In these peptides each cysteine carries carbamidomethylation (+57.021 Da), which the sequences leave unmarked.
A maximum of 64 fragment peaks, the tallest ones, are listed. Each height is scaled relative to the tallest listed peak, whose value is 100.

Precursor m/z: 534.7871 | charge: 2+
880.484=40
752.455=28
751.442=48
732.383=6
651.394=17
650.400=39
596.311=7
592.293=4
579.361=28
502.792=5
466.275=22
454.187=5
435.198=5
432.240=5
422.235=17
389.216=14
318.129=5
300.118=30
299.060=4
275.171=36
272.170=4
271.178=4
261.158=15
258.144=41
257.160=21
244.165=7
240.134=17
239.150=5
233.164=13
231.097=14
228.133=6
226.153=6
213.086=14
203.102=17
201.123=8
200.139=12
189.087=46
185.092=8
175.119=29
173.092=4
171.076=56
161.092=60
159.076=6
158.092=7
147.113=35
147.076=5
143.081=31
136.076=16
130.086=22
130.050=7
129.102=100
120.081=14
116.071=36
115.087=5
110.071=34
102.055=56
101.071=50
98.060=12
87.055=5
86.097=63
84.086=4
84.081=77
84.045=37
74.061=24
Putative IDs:
1. STETALYRK: confident
PTMs: none; Formula: C46H77N13O16; Monoisotopic mass: 1067.5611 Da; Precursor error: -1.4 ppm; Share of listed intensity explained: 57%; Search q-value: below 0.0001; From protein: Peptidyl-prolyl cis-trans isomerase FKBP8 (FKBP8, Q14318); Protein positions: 358-366; Species: Homo sapiens; Residues whose order the peaks leave open: S1-T2, Y7-R8
Matched peaks:
880.484=40 y7
752.455=28 n/a
751.442=48 y6
732.383=6 n/a
651.394=17 n/a
650.400=39 y5
596.311=7 n/a
592.293=4 n/a
579.361=28 y4
502.792=5 n/a
466.275=22 y3
454.187=5 n/a
435.198=5 n/a
432.240=5 y7-NH3++
422.235=17 n/a
389.216=14 n/a
318.129=5 b3
300.118=30 b3-H2O
299.060=4 n/a
275.171=36 n/a
272.170=4 n/a
271.178=4 n/a
261.158=15 n/a
258.144=41 n/a
257.160=21 n/a
244.165=7 n/a
240.134=17 n/a
239.150=5 n/a
233.164=13 n/a
231.097=14 n/a
228.133=6 n/a
226.153=6 n/a
213.086=14 n/a
203.102=17 n/a
201.123=8 n/a
200.139=12 n/a
189.087=46 b2
185.092=8 n/a
175.119=29 n/a
173.092=4 n/a
171.076=56 b2-H2O
161.092=60 a2
159.076=6 n/a
158.092=7 n/a
147.113=35 y1
147.076=5 n/a
143.081=31 n/a
136.076=16 immonium Y
130.086=22 y1-NH3
130.050=7 n/a
129.102=100 y1-H2O
120.081=14 n/a
116.071=36 n/a
115.087=5 n/a
110.071=34 n/a
102.055=56 immonium E
101.071=50 n/a
98.060=12 n/a
87.055=5 n/a
86.097=63 immonium L/I
84.086=4 n/a
84.081=77 immonium K-NH3
84.045=37 immonium E-H2O
74.061=24 immonium T

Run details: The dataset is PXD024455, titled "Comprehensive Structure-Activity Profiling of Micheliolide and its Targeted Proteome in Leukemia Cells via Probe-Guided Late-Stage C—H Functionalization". Organism of origin: Homo sapiens. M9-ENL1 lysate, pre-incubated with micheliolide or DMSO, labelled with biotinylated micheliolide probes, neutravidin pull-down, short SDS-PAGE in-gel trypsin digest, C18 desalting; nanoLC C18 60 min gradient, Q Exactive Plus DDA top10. The sample: strain: M9-ENL1; material: cell lysate; extract: neutravidin pull-down with biotinylated micheliolide probe. The protease here was trypsin. The instrument in this experiment was Q Exactive Plus; ions were fragmented by HCD.